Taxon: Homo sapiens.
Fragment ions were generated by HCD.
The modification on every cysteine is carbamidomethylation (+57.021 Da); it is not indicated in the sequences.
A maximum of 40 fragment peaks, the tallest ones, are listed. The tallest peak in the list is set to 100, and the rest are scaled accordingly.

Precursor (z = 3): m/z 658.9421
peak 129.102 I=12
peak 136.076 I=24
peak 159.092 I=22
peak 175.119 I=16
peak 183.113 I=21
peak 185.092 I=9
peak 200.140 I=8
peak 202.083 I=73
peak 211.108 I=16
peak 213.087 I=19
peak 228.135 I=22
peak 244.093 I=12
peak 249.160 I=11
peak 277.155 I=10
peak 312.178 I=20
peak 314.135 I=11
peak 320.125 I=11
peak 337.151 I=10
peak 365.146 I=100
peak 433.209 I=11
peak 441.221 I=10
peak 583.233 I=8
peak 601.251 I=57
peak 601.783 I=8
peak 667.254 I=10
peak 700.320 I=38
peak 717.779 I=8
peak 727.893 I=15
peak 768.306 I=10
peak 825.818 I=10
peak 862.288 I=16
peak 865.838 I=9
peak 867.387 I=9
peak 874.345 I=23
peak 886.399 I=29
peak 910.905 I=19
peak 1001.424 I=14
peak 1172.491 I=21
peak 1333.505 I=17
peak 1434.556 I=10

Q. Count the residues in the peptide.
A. The peptide is 16 residues long.

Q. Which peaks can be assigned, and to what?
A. 601.251 is y4; 700.320 is y5; 886.399 is y6; 874.345 is y14++; 228.135 is b2; 159.092 is imm(W); 312.178 is y2; 213.087 is PD internal; 1333.505 is y10; 211.108 is b2-NH3; 175.119 is y1; 1001.424 is y7; 314.135 is PDT internal; 1434.556 is y11; 825.818 is y13++; 768.306 is y12++; 667.254 is y10++; 441.221 is y3; 865.838 is y14-NH3++; 185.092 is PD-CO internal; 200.140 is a2; 583.233 is y14+++; 717.779 is y11++

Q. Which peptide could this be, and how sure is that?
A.
- INPDTTCGN[Deamidated]DWVCEHR	0.99